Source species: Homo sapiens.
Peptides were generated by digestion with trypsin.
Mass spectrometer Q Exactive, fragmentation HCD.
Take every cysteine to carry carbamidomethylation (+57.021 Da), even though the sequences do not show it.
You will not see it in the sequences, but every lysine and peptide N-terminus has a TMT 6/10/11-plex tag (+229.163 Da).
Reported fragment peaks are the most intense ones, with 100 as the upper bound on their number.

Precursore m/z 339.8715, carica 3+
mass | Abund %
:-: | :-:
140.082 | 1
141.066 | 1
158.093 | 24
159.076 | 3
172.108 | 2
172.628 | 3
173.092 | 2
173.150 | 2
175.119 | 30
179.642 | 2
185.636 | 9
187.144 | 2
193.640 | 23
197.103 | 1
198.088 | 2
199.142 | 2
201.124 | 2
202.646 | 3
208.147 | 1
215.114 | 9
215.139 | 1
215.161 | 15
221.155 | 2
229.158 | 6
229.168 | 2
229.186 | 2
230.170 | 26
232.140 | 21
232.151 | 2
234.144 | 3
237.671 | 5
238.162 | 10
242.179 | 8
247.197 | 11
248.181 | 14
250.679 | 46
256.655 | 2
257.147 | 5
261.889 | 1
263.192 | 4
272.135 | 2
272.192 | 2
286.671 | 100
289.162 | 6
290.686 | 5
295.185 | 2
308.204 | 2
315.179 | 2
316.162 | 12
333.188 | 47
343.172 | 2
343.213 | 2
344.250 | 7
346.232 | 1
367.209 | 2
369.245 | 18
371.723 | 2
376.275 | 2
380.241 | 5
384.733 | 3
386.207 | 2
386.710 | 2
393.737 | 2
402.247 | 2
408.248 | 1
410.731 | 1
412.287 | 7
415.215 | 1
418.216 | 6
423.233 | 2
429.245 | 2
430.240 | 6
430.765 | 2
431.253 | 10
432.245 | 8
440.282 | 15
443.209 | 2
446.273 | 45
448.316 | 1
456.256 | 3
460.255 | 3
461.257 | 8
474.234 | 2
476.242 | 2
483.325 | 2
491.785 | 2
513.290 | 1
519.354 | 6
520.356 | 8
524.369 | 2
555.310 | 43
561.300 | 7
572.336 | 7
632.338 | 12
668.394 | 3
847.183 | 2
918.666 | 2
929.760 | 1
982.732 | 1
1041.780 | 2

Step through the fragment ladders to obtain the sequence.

Precursor record: m/z 339.8715 | charge 3+ | neutral mass 1016.593 Da.

y ladder, read from the C-terminal end, beginning with water plus a proton (19.018):
y1 175.119: +156.101 = R
y2 232.140: +57.021 = G
y3 333.188: +101.048 = T
y4 446.273: +113.085 = L/I
y5 561.300: +115.027 = D
y6 632.338: +71.038 = A
Step from the final y ion to the whole peptide (MH+): 385.26 = R with the terminal +229.16

Calculated mass 1016.593 Da; matched peptide RADITGR. Telling L from I takes more than these masses.

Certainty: high, 99%
Fragment annotation:
| m/z | ion |
|---|---|
| 141.066 | int(TG-H2O) |
| 158.093 | y1-NH3+ |
| 159.076 | int(TG) |
| 175.119 | y1+ |
| 187.144 | int(IT-CO) |
| 193.640 | b1++ |
| 215.114 | y2-NH3+ |
| 215.139 | int(IT) |
| 229.158 | b2++ |
| 230.170 | tag ion |
| 232.140 | y2+ |
| 286.671 | b3++ |
| 315.179 | y3-H2O+ |
| 316.162 | y3-NH3+ |
| 333.188 | y3+ |
| 343.213 | b4++ |
| 384.733 | b5-H2O++ |
| 393.737 | b5++ |
| 429.245 | y4-NH3+ |
| 440.282 | b2-NH3+ |
| 446.273 | y4+ |
| 555.310 | b3-NH3+ |
| 561.300 | y5+ |
| 572.336 | b3+ |
| 632.338 | y6+ |
| 668.394 | b4-NH3+ |